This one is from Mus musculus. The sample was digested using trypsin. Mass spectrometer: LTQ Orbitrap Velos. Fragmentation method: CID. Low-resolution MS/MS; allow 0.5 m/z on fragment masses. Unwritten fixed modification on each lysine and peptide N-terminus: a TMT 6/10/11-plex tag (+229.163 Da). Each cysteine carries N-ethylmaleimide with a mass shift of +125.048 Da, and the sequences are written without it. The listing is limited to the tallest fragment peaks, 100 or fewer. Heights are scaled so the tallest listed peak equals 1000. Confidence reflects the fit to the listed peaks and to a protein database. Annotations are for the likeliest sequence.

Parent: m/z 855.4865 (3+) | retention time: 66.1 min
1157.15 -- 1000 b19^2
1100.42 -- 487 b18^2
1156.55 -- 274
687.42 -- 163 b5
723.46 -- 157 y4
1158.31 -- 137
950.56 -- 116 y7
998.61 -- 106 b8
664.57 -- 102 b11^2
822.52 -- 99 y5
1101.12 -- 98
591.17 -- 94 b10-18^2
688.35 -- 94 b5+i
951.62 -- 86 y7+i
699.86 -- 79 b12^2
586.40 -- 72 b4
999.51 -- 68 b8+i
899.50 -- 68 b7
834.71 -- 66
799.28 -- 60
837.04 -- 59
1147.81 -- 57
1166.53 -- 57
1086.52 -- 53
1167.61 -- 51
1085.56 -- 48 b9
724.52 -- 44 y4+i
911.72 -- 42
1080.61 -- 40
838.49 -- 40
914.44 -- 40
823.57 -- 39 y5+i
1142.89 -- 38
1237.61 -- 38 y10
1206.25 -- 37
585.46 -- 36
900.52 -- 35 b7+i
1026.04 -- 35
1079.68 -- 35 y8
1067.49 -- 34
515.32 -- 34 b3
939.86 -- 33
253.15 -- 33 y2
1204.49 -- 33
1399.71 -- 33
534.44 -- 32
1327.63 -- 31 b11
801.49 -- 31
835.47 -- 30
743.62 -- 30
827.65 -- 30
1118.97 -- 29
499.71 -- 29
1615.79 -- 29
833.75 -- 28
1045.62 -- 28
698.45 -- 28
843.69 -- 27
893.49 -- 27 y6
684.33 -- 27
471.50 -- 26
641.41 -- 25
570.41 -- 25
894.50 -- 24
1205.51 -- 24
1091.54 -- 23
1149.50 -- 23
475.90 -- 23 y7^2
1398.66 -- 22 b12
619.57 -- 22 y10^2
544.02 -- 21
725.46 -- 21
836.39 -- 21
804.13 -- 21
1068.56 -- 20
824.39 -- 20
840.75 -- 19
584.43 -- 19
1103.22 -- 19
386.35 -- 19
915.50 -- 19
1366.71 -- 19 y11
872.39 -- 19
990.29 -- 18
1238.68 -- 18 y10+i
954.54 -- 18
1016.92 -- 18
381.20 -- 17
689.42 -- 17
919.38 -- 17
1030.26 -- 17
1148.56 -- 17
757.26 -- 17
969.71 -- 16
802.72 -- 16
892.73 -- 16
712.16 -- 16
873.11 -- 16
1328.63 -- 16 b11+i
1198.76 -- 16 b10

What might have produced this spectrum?
#1 VSVATPDVSLEASEGAVKLPH (prob. 0.99)

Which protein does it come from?
AHNAK nucleoprotein (Ahnak, E9Q616), residues 5165 to 5185.

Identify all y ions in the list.
y2, y4, y5, y6, y7, y8, y10 and y11.

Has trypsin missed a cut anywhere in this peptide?
Yes, 1: after K18.